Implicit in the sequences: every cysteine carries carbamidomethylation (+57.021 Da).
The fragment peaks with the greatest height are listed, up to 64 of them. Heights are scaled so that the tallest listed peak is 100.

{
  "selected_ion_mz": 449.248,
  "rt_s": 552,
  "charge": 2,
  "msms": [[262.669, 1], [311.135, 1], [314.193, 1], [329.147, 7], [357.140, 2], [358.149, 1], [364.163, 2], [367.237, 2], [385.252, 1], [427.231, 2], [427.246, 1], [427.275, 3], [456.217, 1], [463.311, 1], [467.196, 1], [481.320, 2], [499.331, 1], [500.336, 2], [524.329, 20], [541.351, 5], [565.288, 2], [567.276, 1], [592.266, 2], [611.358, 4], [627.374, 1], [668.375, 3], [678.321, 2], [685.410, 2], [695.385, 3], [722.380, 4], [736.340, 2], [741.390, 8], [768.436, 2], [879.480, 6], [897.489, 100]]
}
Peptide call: [Gln->pyro-Glu]-QTGSPIRR
Confidence: 0.90
Not ruled out: none found
PTMs: cyclisation to pyroglutamate on the N-terminus
Chemical formula: C37H64N14O12
Monoisotopic mass: 896.4828 Da
Matched intensity: 76%
Cleavages seen: 3 of 7
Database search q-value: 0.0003
From protein: Large ribosomal subunit protein uL30 (rpmD, B8H4F2)
Species: Caulobacter vibrioides
Observed mass: 896.481 Da
Annotated peaks: 541.351 = y4, 685.410 = y6, 357.140 = b4, 567.276 = b6, 314.193 = y2-NH3, 427.275 = y3-NH3, 524.329 = y4-NH3, 262.669 = y4-NH3++, 611.358 = y5-NH3, 668.375 = y6-NH3, 768.436 = y7-H2O, 329.147 = a4, 897.489 = parent

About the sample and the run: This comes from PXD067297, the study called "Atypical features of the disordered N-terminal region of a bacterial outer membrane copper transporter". Source species: Caulobacter vibrioides NA1000. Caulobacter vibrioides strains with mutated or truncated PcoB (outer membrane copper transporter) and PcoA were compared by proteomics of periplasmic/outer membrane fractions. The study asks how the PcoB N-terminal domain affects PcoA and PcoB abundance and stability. Recorded for this sample: strain: NA1000; medium: PYE. Cleaved with trypsin. Spectrometer: timsTOF Pro.